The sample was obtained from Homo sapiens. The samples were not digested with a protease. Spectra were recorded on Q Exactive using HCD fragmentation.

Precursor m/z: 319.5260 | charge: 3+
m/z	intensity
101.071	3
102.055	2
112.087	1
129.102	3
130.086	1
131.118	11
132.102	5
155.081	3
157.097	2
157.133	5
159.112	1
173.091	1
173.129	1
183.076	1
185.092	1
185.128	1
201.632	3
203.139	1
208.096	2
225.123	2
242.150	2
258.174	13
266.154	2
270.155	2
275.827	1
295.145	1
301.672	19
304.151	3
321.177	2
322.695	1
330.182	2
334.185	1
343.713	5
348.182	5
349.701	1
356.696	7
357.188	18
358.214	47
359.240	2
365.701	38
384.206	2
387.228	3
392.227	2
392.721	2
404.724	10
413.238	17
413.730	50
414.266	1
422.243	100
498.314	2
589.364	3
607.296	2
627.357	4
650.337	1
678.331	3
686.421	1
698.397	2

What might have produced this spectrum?
1) LQAERRAL, 99%

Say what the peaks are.
132.102 → y1 +L
203.139 → y2 +A
359.240 → y3 +R
258.174 → y4^2 +R
322.695 → y5^2 +E
358.214 → y6^2 +A
422.243 → y7^2 +Q
242.150 → b2 +LQ
413.238 → b7^2
185.128 → y2-H2O
498.314 → y4-NH3
627.357 → y5-NH3
698.397 → y6-NH3
349.701 → y6-NH3^2
413.730 → y7-NH3^2
225.123 → b2-NH3
404.724 → b7-NH3^2
357.188 → AER internal
101.071 → imm Q
102.055 → imm E
112.087 → imm R-NH3

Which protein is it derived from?
NELL2-interacting cell ontogeny regulator 1 (NICOL1, Q5BLP8), residues 80 to 87.